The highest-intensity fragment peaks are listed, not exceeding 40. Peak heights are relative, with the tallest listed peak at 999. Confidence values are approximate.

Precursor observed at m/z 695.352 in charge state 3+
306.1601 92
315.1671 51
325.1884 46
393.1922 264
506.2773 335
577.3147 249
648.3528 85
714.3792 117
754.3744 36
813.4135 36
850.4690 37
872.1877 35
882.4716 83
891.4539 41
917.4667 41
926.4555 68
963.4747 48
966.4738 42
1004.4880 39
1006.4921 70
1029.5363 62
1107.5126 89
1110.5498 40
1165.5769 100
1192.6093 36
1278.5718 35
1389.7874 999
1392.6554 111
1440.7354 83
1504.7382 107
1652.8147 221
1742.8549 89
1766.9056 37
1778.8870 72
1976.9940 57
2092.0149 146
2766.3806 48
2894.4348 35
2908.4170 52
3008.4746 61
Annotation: 714.3792 y6; 926.4555 y8 +PD; 1766.9056 y16; 882.4716 b9; 1029.5363 b10 +F; 506.2773 b10-H2O^2
What it could be:
1. FIGSHLGVAFEPDPEAEIR | highly likely
Mods: none
Molecular formula: C95H142N24O29
Theoretical neutral mass: 2083.0375 Da
Bond coverage: 5 of 18
Source protein: Chromosome partition protein MukB (mukB, A0A7H8UJE4)
Order taken from the database: F1-G3, S4-A9, P12-D13, P14-R19

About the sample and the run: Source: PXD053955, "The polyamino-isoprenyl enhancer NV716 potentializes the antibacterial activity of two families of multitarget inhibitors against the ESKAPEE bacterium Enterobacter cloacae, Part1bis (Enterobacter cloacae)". Source organism: Enterobacter cloacae. The study tests whether the membrane-permeabilizing enhancer NV716 lets oxadiazolone (OX) and cyclipostin/cyclophostin (CyC) inhibitors act on Enterobacter cloacae. It identifies their protein targets by click-chemistry activity-based protein profiling. Cultures were treated with alkyne probes iBPyneOX or CyC32yne plus NV716, or DMSO plus NV716 as the control. Biotin-clicked proteins were enriched on streptavidin and compared by label-free quantification. The sample: strain: ATCC 23355; material: cell lysate; extract: streptavidin enrichment of click-labelled proteins. Peptides were generated by digestion with trypsin. MS/MS acquired on Q Exactive Plus. Peaks come from MaxQuant's processed lists, in which most multiply charged fragments are given as 1+.